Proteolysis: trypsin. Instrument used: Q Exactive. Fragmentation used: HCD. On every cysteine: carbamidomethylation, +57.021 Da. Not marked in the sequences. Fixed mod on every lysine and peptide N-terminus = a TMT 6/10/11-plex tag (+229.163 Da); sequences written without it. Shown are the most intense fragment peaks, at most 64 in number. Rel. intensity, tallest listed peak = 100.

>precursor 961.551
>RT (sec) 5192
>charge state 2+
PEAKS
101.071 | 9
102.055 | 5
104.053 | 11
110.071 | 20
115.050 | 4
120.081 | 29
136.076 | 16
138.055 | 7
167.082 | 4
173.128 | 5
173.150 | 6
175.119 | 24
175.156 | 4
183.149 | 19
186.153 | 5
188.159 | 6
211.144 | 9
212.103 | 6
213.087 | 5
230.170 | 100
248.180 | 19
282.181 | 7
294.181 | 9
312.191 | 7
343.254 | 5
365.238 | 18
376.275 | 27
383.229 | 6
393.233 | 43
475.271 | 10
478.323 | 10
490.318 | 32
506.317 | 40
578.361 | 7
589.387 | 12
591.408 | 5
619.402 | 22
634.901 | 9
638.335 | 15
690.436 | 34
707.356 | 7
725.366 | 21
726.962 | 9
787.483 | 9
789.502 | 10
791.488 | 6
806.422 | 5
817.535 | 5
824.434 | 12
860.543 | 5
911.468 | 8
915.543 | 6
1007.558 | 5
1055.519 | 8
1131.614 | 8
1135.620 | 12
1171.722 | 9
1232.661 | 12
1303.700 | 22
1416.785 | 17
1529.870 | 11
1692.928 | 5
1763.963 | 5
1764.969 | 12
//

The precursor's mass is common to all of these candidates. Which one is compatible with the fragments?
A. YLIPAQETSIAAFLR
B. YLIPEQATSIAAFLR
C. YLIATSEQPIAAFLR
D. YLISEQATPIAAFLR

Best fit: C
Series b and y, matched ions: 13 for A, 10 for B, 15 for C and 11 for D.

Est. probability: 99%
Assignments: 175.12 y1, 787.48 y7, 915.54 y8, 1131.61 y10, 1303.70 y12, 1529.87 y14, 393.23 b1, 506.32 b2, 619.40 b3, 690.44 b4, 791.49 b5, 1007.56 b7, 1135.62 b8, 1232.66 b9, 1416.79 b11, 365.24 a1, 478.32 a2, 591.41 a3, 183.15 int. PI-CO, 211.14 int. PI, 282.18 int. PIA, 101.07 imm. Q, 102.06 imm. E, 120.08 imm. F, 136.08 imm. Y, 230.17 whole tag